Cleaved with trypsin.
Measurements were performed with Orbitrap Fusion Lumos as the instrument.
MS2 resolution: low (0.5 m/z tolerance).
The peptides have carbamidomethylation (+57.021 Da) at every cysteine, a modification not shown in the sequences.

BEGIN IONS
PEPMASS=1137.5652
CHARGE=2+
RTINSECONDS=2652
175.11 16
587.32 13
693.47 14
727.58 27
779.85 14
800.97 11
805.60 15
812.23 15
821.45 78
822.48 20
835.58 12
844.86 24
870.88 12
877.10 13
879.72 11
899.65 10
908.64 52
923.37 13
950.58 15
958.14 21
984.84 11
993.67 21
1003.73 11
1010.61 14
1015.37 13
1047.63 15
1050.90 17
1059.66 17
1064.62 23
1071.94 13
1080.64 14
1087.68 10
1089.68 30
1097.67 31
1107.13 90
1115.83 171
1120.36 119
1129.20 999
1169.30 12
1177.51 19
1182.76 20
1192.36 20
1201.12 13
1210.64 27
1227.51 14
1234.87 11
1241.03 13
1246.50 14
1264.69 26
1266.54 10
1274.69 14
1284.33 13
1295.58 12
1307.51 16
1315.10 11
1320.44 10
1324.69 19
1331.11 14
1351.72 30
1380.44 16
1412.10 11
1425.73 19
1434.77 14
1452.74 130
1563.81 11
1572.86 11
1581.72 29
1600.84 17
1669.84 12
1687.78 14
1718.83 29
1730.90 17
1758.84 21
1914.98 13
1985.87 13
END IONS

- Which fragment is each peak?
  175.11 (y1); 587.32 (y6); 821.45 (y8); 822.48 (b7); 908.64 (b17²⁺); 958.14 (b18²⁺); 1064.62 (y10); 1097.67 (b10); 1182.76 (a11); 1210.64 (b11); 1264.69 (y12); 1324.69 (b12); 1351.72 (y13); 1452.74 (y14); 1581.72 (y15); 1600.84 (b14); 1687.78 (b15); 1718.83 (y16); 1758.84 (b16); 1914.98 (b18)

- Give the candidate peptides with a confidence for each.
    RLTGQHETSSINEFSAGVANR (near certain, 99%)